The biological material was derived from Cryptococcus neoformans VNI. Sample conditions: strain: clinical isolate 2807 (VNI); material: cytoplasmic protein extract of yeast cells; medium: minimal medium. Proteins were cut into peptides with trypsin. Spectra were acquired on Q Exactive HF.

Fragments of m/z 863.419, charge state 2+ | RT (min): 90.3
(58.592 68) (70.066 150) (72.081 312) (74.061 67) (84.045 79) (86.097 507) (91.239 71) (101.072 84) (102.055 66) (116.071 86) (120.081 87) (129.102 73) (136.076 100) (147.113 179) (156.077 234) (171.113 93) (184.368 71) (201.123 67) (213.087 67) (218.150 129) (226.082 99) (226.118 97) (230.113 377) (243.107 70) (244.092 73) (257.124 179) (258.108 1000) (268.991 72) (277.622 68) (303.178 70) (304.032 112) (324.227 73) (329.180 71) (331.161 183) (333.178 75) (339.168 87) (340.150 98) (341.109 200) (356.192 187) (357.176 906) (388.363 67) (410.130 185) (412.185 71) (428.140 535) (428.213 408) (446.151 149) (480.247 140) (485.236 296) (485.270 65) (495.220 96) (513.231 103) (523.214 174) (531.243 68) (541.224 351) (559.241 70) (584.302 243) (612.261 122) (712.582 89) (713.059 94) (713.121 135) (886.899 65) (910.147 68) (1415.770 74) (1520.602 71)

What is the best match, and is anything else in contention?
- ENDSIAQGDLVVEVTH	0.99

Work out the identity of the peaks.
m/z 72.081: imm(V)
m/z 74.061: imm(T)
m/z 84.045: imm(E-18)
m/z 86.097: imm(L/I)
m/z 101.072: imm(Q)
m/z 102.055: a_1
m/z 156.077: y_1
m/z 226.082: b_2-18
m/z 244.092: b_2
m/z 257.124: y_2
m/z 341.109: b_3-18
m/z 356.192: y_3
m/z 428.140: b_4-18
m/z 446.151: b_4
m/z 485.236: y_4
m/z 541.224: b_5-18
m/z 584.302: y_5
m/z 612.261: b_6-18

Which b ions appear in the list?
b2 and b4.